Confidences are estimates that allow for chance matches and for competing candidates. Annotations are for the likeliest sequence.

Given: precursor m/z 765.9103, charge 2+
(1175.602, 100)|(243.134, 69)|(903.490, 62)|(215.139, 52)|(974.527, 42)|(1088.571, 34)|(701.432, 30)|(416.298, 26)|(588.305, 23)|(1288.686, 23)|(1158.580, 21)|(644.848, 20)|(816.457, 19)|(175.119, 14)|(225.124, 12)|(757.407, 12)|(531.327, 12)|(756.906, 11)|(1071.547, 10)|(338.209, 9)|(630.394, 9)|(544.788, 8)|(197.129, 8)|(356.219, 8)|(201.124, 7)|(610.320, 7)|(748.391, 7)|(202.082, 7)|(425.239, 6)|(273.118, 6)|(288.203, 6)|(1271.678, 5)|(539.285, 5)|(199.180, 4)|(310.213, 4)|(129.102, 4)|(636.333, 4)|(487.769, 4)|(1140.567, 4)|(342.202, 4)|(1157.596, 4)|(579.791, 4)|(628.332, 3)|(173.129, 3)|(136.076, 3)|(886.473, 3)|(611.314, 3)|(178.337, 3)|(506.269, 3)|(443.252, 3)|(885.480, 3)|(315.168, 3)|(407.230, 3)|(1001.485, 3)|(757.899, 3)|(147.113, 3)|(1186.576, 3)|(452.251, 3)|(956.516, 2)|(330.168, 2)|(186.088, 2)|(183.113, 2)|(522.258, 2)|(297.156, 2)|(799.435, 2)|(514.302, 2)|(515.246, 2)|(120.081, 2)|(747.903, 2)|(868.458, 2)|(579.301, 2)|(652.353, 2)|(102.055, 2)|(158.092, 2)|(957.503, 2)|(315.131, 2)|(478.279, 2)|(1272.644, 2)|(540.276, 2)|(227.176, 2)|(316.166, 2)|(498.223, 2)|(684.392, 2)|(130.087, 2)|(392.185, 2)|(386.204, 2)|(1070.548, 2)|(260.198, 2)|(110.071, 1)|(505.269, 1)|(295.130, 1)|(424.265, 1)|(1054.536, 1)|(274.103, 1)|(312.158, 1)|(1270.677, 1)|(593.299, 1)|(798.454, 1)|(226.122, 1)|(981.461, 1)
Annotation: 175.119 (y1) | 288.203 (y2) | 416.298 (y3) | 531.327 (y4) | 630.394 (y5) | 701.432 (y6) | 816.457 (y7) | 903.490 (y8) | 452.251 (y8++) | 974.527 (y9) | 487.769 (y9++) | 1088.571 (y10) | 544.788 (y10++) | 1175.602 (y11) | 588.305 (y11++) | 1288.686 (y12) | 644.848 (y12++) | 243.134 (b2) | 356.219 (b3) | 443.252 (b4) | 628.332 (b6) | 158.092 (y1-NH3) | 514.302 (y4-NH3) | 798.454 (y7-H2O) | 799.435 (y7-NH3) | 885.480 (y8-H2O) | 956.516 (y9-H2O) | 957.503 (y9-NH3) | 1071.547 (y10-NH3) | 1157.596 (y11-H2O) | 1158.580 (y11-NH3) | 579.301 (y11-H2O++) | 579.791 (y11-NH3++) | 1270.677 (y12-H2O) | 636.333 (y12-NH3++) | 225.124 (b2-H2O) | 338.209 (b3-H2O) | 425.239 (b4-H2O) | 539.285 (b5-H2O) | 610.320 (b6-H2O) | 102.055 (a1) | 215.139 (a2) | 756.906 (prec-H2O++) | 173.129 (internal IS-CO) | 183.113 (internal IS-H2O) | 186.088 (internal NA) | 199.180 (internal LI-CO) | 201.124 (internal IS) | 202.082 (internal SN) | 227.176 (internal LI) | 273.118 (internal SNA) | 274.103 (internal ASD) | 297.156 (internal ISN-H2O) | 315.168 (internal ISN) | 386.204 (internal ISNA) | 757.407 (prec-H2O++ isotope)
Peptide: ELISNASDAVDKLR
How sure: 99%
Modifications: none | Chemical formula: C64H111N19O24 | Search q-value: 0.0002 | Order taken from the database: E1-L2

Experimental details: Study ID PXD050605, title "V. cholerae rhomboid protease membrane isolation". Organism(s): Vibrio cholerae O1 biovar El Tor str. N16961. Conditions of this sample: strain: N16961; material: membrane fraction; fraction: gel band 10. Proteolysis was carried out with trypsin. Source instrument: Orbitrap Fusion Lumos.